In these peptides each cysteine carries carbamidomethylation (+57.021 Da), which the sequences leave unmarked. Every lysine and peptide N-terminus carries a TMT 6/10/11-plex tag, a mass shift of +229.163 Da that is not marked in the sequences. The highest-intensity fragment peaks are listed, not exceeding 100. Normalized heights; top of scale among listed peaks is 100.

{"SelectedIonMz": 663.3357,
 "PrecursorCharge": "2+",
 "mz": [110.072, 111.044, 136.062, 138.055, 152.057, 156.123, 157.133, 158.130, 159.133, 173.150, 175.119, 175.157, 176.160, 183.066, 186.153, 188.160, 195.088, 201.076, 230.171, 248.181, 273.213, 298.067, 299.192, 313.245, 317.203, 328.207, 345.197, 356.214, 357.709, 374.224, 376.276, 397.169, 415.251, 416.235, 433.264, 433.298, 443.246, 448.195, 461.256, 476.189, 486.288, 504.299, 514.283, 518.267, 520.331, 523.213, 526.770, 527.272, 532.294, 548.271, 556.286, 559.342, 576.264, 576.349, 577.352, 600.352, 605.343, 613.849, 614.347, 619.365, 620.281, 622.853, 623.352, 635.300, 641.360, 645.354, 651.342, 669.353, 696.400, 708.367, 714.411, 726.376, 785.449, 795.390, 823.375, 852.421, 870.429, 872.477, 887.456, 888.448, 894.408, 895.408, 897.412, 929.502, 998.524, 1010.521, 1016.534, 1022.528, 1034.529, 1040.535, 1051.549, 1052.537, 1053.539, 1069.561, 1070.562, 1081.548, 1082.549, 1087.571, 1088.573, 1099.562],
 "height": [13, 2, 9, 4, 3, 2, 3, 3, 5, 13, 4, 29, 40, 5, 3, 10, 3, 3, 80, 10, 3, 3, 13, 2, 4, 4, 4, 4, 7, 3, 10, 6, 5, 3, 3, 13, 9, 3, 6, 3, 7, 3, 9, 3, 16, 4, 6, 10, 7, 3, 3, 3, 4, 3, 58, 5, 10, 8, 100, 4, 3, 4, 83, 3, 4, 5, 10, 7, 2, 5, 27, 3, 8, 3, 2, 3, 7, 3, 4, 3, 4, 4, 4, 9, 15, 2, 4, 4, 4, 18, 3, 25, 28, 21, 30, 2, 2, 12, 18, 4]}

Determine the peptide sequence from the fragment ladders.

Precursor m/z = 663.3357, charge = 2+, neutral mass = 1324.657 Da.

y ions, from the C-terminus, starting at water plus a proton (19.018):
y1 376.276: +357.258 = K(+229.16)
y2 433.298: +57.022 = G
y3 520.331: +87.033 = S
y4 577.352: +57.021 = G
y5 714.411: +137.059 = H
y6 785.449: +71.038 = A
y7 872.477: +87.028 = S
y8 929.502: +57.025 = G
Gap between the last y ion and the whole peptide (MH+): 396.16 = S(+79.97) with the terminal +229.16

matched_peptide = S[Phospho]GSAHGSGK; calculated_mass = 1324.654 Da.

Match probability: 0.98
Labelled peaks:
parent-98(2+): 614.347
cleaved tag: 230.171
y_4: 577.352
y_5: 714.411
y_3: 520.331
H immonium: 110.072
y_2: 433.298
y_1: 376.276
b_5-98: 651.342
b_4-98: 514.283
y_8: 929.502
b_3-98: 443.246
y_6: 785.449
y_5(2+): 357.709
b_1: 397.169
b_6-98: 708.367
b_2-98: 356.214
b_3-18: 523.213
y_7: 872.477
y_4-18: 559.342
b_8-98: 852.421
b_7-98: 795.390
y_5-18: 696.400